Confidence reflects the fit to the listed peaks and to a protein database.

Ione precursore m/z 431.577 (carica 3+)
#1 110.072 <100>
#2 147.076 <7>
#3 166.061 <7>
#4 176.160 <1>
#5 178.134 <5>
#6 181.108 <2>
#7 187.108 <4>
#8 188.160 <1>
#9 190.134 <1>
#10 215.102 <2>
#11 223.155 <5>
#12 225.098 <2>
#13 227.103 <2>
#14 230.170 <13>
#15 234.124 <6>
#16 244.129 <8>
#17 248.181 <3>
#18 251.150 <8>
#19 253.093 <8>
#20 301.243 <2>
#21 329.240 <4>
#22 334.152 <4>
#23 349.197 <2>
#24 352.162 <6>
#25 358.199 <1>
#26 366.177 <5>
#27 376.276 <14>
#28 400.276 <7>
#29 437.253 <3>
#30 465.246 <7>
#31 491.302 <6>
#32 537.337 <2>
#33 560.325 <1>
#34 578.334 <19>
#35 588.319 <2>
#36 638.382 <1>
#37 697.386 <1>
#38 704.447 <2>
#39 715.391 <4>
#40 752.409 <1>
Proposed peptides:
#1 LHDVLHSDK(+229.16): almost certain, 99%
Chemical formula: C54[13C]4H94N15[15N]O17
Monoisotopic mass: 1291.7087 Da
Matched intensity: 76%
Bonds covered: 7 of 8
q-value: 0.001
Source protein: Cyclin-dependent kinase 5 (CDK5, Q00535)
Fragment matches: 110.072: immonium H | 187.108: internal DV-CO | 215.102: internal DV | 223.155: a2 | 225.098: internal HS | 230.170: intact tag | 251.150: b2 | 253.093: internal HD | 352.162: internal HDV | 358.199: b6²⁺ | 366.177: b3 | 376.276: y1 | 437.253: a4 | 465.246: b4 | 491.302: y2 | 560.325: b5-H2O | 578.334: b5 | 697.386: y4-H2O | 715.391: b6

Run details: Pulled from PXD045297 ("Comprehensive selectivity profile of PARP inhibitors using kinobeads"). The sample derives from Homo sapiens. Kinobeads competition pull-down with PARP inhibitors (olaparib, talazoparib, niraparib) in a lysate mix of human cell lines and placenta, in a 9-point dose-response with TMT quantification. The aim is to find kinase off-targets of each inhibitor. Sample details: material: lysate mix of HEK293, K-562, HepG2 cells and placenta; method: kinobeads pull-down, TMT labelled. The protease used was trypsin.